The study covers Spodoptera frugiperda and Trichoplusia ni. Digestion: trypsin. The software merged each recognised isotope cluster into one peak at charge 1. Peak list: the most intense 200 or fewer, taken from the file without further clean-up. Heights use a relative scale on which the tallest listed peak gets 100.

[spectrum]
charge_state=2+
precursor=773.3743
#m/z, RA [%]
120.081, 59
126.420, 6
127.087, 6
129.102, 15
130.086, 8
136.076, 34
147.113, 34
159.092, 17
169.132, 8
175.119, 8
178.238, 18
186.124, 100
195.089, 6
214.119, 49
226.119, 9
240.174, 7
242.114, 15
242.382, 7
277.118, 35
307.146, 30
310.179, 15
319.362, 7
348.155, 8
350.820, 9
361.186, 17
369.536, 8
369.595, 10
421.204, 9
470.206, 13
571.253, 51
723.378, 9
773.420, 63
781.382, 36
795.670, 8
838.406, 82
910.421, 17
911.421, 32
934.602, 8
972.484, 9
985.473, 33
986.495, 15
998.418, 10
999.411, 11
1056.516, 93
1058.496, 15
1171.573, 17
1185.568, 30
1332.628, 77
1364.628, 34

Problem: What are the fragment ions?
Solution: y1 147.113 | y2 307.146 | y3 470.206 | y4 571.253 | y6 781.382 | y7 838.406 | y8 985.473 | y9 1056.516 | y10 1185.568 | y11 1332.628 | b2 214.119 | b3 361.186 | y1-H2O 129.102 | y1-NH3 130.086 | a2 186.124 | int FE 277.118 | int FEA 348.155 | imm F 120.081 | imm Y 136.076

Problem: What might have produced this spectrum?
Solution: NVFEAFGPITYC[+57.0215]K
Probability: 99%

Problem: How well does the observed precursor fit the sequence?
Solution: Theoretical m/z 773.3740; mass error +0.4 ppm.

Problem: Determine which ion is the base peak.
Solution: The peak at m/z 186.124 is the ion a2, which here means the first 2 residues (NV), charge 1+, minus CO.